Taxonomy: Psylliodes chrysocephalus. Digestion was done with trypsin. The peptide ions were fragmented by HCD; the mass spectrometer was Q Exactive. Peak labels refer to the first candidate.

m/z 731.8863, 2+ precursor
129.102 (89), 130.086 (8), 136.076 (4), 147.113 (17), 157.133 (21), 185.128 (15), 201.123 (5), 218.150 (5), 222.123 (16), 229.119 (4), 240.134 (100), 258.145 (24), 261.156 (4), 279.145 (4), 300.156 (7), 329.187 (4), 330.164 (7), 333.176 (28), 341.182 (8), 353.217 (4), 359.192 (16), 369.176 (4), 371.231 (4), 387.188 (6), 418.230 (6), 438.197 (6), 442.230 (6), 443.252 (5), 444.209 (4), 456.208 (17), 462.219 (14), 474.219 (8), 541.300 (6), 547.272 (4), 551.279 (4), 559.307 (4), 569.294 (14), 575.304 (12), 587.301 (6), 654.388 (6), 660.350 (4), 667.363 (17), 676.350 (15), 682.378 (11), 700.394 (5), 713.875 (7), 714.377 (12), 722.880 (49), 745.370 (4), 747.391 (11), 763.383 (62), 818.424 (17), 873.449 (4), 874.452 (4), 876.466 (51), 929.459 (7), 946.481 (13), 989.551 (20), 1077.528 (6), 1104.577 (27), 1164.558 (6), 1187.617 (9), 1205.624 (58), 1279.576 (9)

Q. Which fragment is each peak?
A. 129.102 = y1-H2O | 130.086 = y1-NH3 | 147.113 = y1 | 201.123 = internal-LS | 229.119 = internal-DL | 240.134 = b2-H2O | 258.145 = b2 | 300.156 = internal-LEG | 330.164 = y6-NH3²⁺ | 333.176 = y3 | 341.182 = b3-H2O | 359.192 = b3 | 443.252 = internal-TDLL | 444.209 = y4-H2O | 456.208 = b4-H2O | 462.219 = y4 | 474.219 = b4 | 559.307 = a5 | 569.294 = b5-H2O | 575.304 = y5 | 587.301 = b5 | 667.363 = y12²⁺ | 676.350 = y6 | 682.378 = b6-H2O | 722.880 = prec-H2O²⁺ | 745.370 = y7-H2O | 763.383 = y7 | 876.466 = y8 | 989.551 = y9 | 1104.577 = y10 | 1187.617 = b11 | 1205.624 = y11

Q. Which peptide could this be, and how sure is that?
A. EKTDLLSTLEGEK (firm, 99%)

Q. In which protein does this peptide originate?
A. Myosin heavy chain, muscle (PSYICH_LOCUS1747, A0A9P0CBR1), residues 880 to 892.